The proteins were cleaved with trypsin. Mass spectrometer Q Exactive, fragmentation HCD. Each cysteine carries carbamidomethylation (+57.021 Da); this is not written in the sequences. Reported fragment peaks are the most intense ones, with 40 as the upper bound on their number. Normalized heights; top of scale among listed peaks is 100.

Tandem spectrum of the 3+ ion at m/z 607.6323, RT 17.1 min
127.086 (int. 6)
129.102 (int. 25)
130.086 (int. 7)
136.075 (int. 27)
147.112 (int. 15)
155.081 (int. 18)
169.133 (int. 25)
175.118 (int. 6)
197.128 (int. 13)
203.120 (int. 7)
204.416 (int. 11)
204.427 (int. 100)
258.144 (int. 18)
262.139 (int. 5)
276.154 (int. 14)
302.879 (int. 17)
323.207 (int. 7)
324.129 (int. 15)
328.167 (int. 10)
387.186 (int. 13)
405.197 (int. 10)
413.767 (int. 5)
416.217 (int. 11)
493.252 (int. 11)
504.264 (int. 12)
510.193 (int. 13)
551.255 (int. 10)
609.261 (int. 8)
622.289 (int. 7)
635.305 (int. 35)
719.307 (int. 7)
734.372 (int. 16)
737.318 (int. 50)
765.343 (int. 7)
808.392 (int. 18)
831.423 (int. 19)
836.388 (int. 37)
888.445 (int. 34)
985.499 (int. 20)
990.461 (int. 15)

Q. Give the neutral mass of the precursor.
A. 1819.875 Da = 3 × (m/z − 1.00728).

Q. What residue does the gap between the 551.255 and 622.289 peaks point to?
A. A difference of 71.034 is observed; it matches alanine (A), residue mass 71.037.

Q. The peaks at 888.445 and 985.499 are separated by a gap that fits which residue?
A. The peaks are 97.054 apart, matching proline (P) with residue mass 97.053.

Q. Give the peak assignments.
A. internal-PG-CO 127.09, y1-H2O 129.10, y1-NH3 130.09, y1 147.11, internal-PG 155.08, internal-VP-CO 169.13, internal-VP 197.13, y2-H2O 258.14, y2 276.15, internal-GEH 324.13, internal-PVM 328.17, y3-H2O 387.19, y3 405.20, y7^2+ 416.22, y9^2+ 493.25, y4 504.26, b6 551.26, b7 622.29, y5 635.31, b8-H2O 719.31, y6 734.37, b8 737.32, a9 808.39, y7 831.42, b9 836.39, y8 888.45, y9 985.50, b11 990.46

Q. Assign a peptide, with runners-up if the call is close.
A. AGVGEHADVPGPVMVEEK (99%)